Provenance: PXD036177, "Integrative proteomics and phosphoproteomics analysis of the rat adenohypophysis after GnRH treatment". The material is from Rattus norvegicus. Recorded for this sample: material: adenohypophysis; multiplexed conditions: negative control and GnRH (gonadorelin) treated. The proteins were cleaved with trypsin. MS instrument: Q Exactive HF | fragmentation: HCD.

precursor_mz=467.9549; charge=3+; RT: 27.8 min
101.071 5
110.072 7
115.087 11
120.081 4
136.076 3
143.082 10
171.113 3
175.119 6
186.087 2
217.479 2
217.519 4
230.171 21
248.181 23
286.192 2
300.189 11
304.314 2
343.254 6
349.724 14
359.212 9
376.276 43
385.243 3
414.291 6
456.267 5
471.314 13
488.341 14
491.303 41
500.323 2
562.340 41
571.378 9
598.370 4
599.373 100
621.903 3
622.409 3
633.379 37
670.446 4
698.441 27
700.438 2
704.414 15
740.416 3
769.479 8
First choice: (+229.16)-VIQQAAGEK(+229.16)
Estimated probability: 98%
Mods: a TMT 6/10/11-plex tag on the N-terminus and a TMT 6/10/11-plex tag on K9; Calculated monoisotopic mass: 1400.8393 Da; Share of listed intensity explained: 38%; Cleavages seen: 4 of 8; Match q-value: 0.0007; Measured neutral mass: 1400.843 Da; Stretches of unproven order: V1-Q4, G7-E8
Ions assigned: 376.28 [y1], 562.34 [y3], 633.38 [y4], 704.41 [y5], 698.44 [b4], 769.48 [b5], 670.45 [a4], 101.07 [imm(Q)], 230.17 [tag ion]